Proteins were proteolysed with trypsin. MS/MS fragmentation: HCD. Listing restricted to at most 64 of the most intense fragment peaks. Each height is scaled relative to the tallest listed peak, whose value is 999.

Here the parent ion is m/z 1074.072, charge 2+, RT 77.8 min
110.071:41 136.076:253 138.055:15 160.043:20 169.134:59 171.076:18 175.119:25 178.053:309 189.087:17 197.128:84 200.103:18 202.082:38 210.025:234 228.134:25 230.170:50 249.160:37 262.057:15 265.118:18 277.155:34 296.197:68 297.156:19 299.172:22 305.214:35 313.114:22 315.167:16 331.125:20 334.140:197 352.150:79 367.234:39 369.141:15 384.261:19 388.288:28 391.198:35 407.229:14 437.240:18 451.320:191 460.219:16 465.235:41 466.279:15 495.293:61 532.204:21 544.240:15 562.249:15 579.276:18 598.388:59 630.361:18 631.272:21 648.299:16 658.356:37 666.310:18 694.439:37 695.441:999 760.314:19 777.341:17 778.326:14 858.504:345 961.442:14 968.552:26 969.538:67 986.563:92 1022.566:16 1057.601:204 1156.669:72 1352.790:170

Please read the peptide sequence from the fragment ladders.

With m/z 1074.072 and charge 2+, the precursor has a neutral mass of 2146.129 Da.

y series, C-terminal residue first, counted from water plus a proton (19.018):
y1 451.320: +432.302 = K(+304.21)
y2 598.388: +147.068 = F
y3 695.441: +97.053 = P
y4 858.504: +163.063 = Y
y5 986.563: +128.059 = Q
y6 1057.601: +71.038 = A
y7 1156.669: +99.068 = V
y9 1352.790: +196.121 = a gap that could be P + V
Final y -> MH+: 794.35 = a stretch of undetermined residues

b ladder, read from the N-terminal end, beginning with a proton (1.007):
b2 189.087: +188.080 = a gap that could be G + M, or S + T
b3 352.150: +163.063 = Y
b4 465.235: +113.085 = L/I
b5 579.276: +114.041 = N
b6 666.310: +87.034 = S

Between the cleavages of b 666.310 and y 1352.790, by the precursor mass: 129.04 = E

That gives (188.080 Da)YLNSE(196.121 Da)VAQYPFK(+304.21); these steps do not settle the rest. L is written for L/I.

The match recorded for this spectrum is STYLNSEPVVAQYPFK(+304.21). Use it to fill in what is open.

188.080: ST, 188.080 by calculation
196.121: PV, 196.121 by calculation
Whole peptide: calculated 2146.127 Da, measured 2146.129.

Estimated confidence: 99%
Ions assigned: [(136.08, "imm(Y)"), (169.13, "int. PV-CO"), (171.08, "b2-H2O"), (189.09, "b2"), (197.13, "int. PV"), (200.10, "int. AQ"), (202.08, "int. NS"), (228.13, "int. LN"), (249.16, "int. YL-CO"), (265.12, "int. TY"), (277.16, "int. YL"), (296.20, "int. PVV"), (297.16, "int. LNS-H2O"), (299.17, "int. VAQ"), (305.21, "intact tag"), (313.11, "int. NSE-H2O"), (315.17, "int. LNS"), (331.13, "int. NSE"), (334.14, "b3-H2O"), (352.15, "b3"), (367.23, "int. PVVA"), (391.20, "int. YLN"), (437.24, "a4"), (451.32, "y1"), (460.22, "int. AQYP"), (465.24, "b4"), (495.29, "int. PVVAQ"), (562.25, "b5-NH3"), (579.28, "b5"), (598.39, "y2"), (648.30, "b6-H2O"), (658.36, "int. PVVAQY"), (666.31, "b6"), (695.44, "y3"), (777.34, "b7-H2O"), (778.33, "b7-NH3"), (858.50, "y4"), (969.54, "y5-NH3"), (986.56, "y5"), (1057.60, "y6"), (1156.67, "y7"), (1352.79, "y9")]